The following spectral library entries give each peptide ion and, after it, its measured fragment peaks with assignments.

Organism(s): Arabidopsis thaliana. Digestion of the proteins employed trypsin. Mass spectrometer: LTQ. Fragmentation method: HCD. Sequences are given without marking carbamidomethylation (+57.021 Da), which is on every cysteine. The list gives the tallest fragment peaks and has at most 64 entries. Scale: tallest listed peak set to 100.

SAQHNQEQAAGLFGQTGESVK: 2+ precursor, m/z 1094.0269
mz=101.071 int=18 imm(Q); mz=110.071 int=59 imm(H); mz=129.102 int=18 y1-H2O; mz=130.086 int=11 y1-NH3; mz=147.113 int=29 y1; mz=159.076 int=9 b2; mz=204.087 int=12; mz=246.181 int=19 y2
mz=252.108 int=20 int. HN; mz=287.134 int=12 b3; mz=333.212 int=65 y3; mz=380.168 int=9 int. QHN; mz=396.198 int=51 a4; mz=424.193 int=79 b4; mz=462.256 int=13 y4; mz=493.215 int=9
mz=510.244 int=13 a5; mz=519.276 int=66 y5; mz=538.235 int=77 b5; mz=555.261 int=13; mz=620.328 int=66 y6; mz=637.272 int=9; mz=649.271 int=12 b6-NH3; mz=666.294 int=53 b6
mz=748.396 int=11; mz=767.344 int=9 a7; mz=778.309 int=12 b7-NH3; mz=779.329 int=10; mz=795.337 int=60 b7; mz=805.403 int=90 y8; mz=812.366 int=11; mz=906.376 int=15 b8-NH3
mz=923.394 int=57 b8; mz=942.450 int=21 y18-NH3^2+; mz=950.960 int=70 y18^2+; mz=952.469 int=91 y9; mz=954.466 int=9; mz=977.423 int=12; mz=994.433 int=57 b9; mz=1005.987 int=17 y19-H2O^2+
mz=1006.479 int=29 y19-NH3^2+; mz=1014.997 int=10 y19^2+; mz=1015.483 int=10; mz=1048.448 int=17 b10-NH3; mz=1065.467 int=70 b10; mz=1076.508 int=15; mz=1085.021 int=33 parent-H2O^2+; mz=1085.514 int=100 parent-NH3^2+
mz=1122.572 int=85 y11; mz=1193.614 int=62 y12; mz=1207.574 int=10 a12; mz=1218.557 int=10 b12-NH3; mz=1235.572 int=45 b12; mz=1264.654 int=50 y13; mz=1375.680 int=16 y14-NH3; mz=1382.643 int=30 b13
mz=1392.707 int=24 y14; mz=1521.750 int=22 y15; mz=1567.726 int=12 b15; mz=1568.743 int=13; mz=1632.786 int=11 y16-NH3; mz=1649.810 int=13 y16; mz=1650.803 int=20 y16 iso1; mz=1763.852 int=26 y17
P(correct): 0.99

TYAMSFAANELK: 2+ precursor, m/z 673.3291
mz=101.071 int=12; mz=102.055 int=8 imm(E); mz=110.071 int=8; mz=120.081 int=22 imm(F); mz=129.102 int=21 y1-H2O; mz=130.086 int=6 y1-NH3; mz=136.075 int=28 imm(Y); mz=147.113 int=18 y1
mz=158.091 int=5; mz=159.091 int=8; mz=162.091 int=5; mz=166.086 int=5; mz=173.128 int=11; mz=175.118 int=21; mz=185.128 int=7; mz=185.164 int=8
mz=186.087 int=5; mz=187.143 int=12; mz=193.097 int=6; mz=197.128 int=5; mz=199.180 int=13; mz=201.123 int=15; mz=214.118 int=6; mz=215.138 int=13
mz=226.082 int=8; mz=227.175 int=9; mz=228.134 int=20; mz=232.140 int=96; mz=237.123 int=100 a2; mz=244.092 int=8; mz=244.164 int=5; mz=249.125 int=7
mz=249.157 int=8; mz=260.196 int=16 y2; mz=265.118 int=52 b2; mz=277.153 int=9; mz=293.112 int=11; mz=299.169 int=7; mz=312.191 int=14; mz=314.207 int=13
mz=327.202 int=6; mz=330.141 int=6; mz=336.154 int=33 b3; mz=361.243 int=11; mz=395.228 int=25; mz=413.238 int=15; mz=442.225 int=5; mz=503.281 int=7 y4
mz=508.310 int=6; mz=574.319 int=7 y5; mz=645.357 int=10 y6; mz=655.413 int=8; mz=656.321 int=9; mz=675.380 int=5; mz=694.388 int=18; mz=746.420 int=10
mz=768.424 int=27; mz=792.427 int=8 y7; mz=842.475 int=8; mz=847.337 int=8; mz=879.456 int=22 y8; mz=967.483 int=13; mz=1010.495 int=12 y9; mz=1081.531 int=22 y10
P(correct): 0.99

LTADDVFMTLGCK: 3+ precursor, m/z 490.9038
mz=101.071 int=4; mz=104.053 int=23 imm(M); mz=120.081 int=100 imm(F); mz=129.102 int=11 y1-H2O; mz=130.086 int=6 y1-NH3; mz=133.042 int=4 imm(C(cam)); mz=133.086 int=12; mz=136.075 int=10
mz=142.122 int=5; mz=145.097 int=6 int. TA-CO; mz=147.112 int=13 y1; mz=152.107 int=3; mz=159.076 int=3 int. AD-CO; mz=166.086 int=5; mz=169.133 int=3; mz=173.093 int=6 int. TA
mz=173.128 int=16; mz=175.119 int=5; mz=183.112 int=3; mz=185.164 int=5; mz=187.071 int=3 int. AD; mz=187.108 int=6 int. DV-CO; mz=187.144 int=19 a2; mz=197.128 int=6 b2-H2O
mz=201.123 int=6; mz=203.118 int=4; mz=205.097 int=7; mz=213.159 int=3; mz=215.104 int=4 int. DV; mz=215.139 int=13 b2; mz=218.059 int=3 int. GC; mz=229.155 int=3
mz=233.094 int=3 int. MT; mz=233.164 int=3; mz=251.122 int=5; mz=268.165 int=3 b3-H2O; mz=276.133 int=3; mz=288.118 int=3 int. TAD; mz=302.097 int=11 int. ADD; mz=307.142 int=11 y2
mz=330.128 int=3 int. DDV; mz=337.197 int=3; mz=337.700 int=7; mz=364.164 int=36 y3; mz=373.172 int=4; mz=385.134 int=4; mz=403.145 int=8 int. TADD; mz=477.249 int=21 y4
mz=484.199 int=5; mz=498.218 int=3 b5-H2O; mz=502.215 int=4; mz=516.229 int=7 b5; mz=547.316 int=3; mz=560.283 int=3 y5-H2O; mz=578.295 int=31 y5; mz=597.285 int=5 b6-H2O
mz=615.299 int=5 b6; mz=674.400 int=5; mz=691.324 int=5 y6-H2O; mz=709.334 int=16 y6; mz=711.333 int=3; mz=832.459 int=3; mz=838.394 int=4 y7-H2O; mz=856.405 int=6 y7
P(correct): 0.99